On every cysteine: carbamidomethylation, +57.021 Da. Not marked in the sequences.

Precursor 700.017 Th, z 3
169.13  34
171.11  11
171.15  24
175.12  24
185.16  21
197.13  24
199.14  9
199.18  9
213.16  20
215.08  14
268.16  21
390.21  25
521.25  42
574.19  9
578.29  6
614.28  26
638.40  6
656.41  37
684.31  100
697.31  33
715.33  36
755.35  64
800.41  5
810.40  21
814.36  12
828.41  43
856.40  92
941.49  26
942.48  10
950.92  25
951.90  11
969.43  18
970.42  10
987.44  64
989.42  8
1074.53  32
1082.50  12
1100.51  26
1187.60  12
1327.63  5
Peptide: AVPVAGSSDTLLMTAYMTNR [very strong, 99%]
Modified residues: none
Calculated mass: 2097.0235 Da
Explained intensity: 55%
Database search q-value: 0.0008
Specificity: one end was not made by the enzyme
Stretches of unproven order: A1-V2, V4-L11, T18-N19
Interpreted peaks: y1 (175.12) | y3 (390.21) | y4 (521.25) | y5 (684.31) | y6 (755.35) | y7 (856.40) | y8 (987.44) | y9 (1100.51) | b2 (171.11) | b3 (268.16) | y8-H2O (969.43) | y8-NH3 (970.42) | y9-H2O (1082.50) | int VP-CO (169.13) | int VP (197.13)

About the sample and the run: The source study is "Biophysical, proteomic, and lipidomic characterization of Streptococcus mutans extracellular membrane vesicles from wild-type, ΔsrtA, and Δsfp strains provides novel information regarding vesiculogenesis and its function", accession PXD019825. The sample material stems from Streptococcus mutans serotype C. Recorded for this sample: material: cytoplasmic membrane; medium: Terleckyj defined medium; genotype: srtA deletion. Protease used: trypsin. Instrument of acquisition: Q Exactive HF.